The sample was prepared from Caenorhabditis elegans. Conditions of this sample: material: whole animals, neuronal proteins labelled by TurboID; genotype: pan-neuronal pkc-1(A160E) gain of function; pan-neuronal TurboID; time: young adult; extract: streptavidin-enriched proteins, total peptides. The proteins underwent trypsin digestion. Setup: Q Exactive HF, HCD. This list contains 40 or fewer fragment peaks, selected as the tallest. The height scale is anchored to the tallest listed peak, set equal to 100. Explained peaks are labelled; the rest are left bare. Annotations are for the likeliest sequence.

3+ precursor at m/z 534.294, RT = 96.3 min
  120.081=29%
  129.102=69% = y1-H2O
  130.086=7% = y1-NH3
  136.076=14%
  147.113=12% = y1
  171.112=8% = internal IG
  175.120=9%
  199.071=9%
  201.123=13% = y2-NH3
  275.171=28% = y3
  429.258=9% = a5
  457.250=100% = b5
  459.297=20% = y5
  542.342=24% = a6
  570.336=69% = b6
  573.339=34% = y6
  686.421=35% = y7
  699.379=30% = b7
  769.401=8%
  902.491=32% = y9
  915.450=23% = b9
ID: RASAALESELNAIGAK, probability 0.99
Calculated mass: 1599.8580 Da
Matched intensity: 88%
Bonds covered: 8 of 15
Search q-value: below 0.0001
Protein match: Cytochrome b-c1 complex subunit 1, mitochondrial (ucr-1, P98080)
Neutral mass: 1599.860 Da
Stretches of unproven order: R1-A5, S8-E9, A12-I13, G14-A15